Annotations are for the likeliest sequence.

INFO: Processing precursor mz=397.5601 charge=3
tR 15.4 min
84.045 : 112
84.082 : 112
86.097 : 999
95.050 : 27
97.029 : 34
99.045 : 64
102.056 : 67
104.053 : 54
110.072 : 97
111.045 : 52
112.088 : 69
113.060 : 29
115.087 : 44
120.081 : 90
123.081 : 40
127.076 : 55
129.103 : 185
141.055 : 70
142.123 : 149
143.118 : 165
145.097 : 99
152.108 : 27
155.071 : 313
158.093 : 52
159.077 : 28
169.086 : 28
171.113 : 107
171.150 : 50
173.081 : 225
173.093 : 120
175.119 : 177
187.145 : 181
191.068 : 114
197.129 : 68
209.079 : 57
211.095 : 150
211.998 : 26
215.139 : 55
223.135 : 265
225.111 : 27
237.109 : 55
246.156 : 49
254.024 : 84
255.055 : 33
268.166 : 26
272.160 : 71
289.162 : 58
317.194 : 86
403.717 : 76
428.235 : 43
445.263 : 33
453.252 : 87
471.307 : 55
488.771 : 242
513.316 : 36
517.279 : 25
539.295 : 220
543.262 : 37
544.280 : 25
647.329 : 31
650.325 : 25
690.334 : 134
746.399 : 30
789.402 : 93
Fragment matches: y1 = 175.12 | y3 = 289.16 | y4 = 445.26 | y4++ = 223.14 | y7++ = 403.72 | y8++ = 453.25 | y9++ = 488.77 | y10++ = 539.30 | b2 = 215.14 | y1-NH3 = 158.09 | y4-NH3 = 428.24 | y5-NH3 = 543.26 | y6-NH3 = 690.33 | y7-NH3 = 789.40 | b2-H2O = 197.13 | b3-H2O = 268.17 | a2 = 187.15 | int. AV-CO = 143.12 | int. TA-CO = 145.10 | int. AV = 171.11 | int. TA = 173.09 | int. TAV = 272.16 | imm L/I = 86.10 | imm R-NH3 = 112.09 | imm F = 120.08
Proposed sequence: ITAVVFDRGGR [0.99]
Mass error: +1.4 ppm
Cleavages seen: 7 of 10
Taxon: Nitrospira moscoviensis
Observed mass: 1189.658 Da
Order taken from the database: V5-D7

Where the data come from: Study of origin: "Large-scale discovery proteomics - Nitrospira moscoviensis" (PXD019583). The sample is from Nitrospira moscoviensis. Conditions of this sample: strain: M-1; genome: NZ_CP011801.1; material: cells; medium: NOB mineral salts medium with nitrite; setting: membrane bioreactor, steady state; extract: membrane protein fraction (DDM solubilised). Protease used: trypsin. Measurements were performed with Q Exactive as the instrument.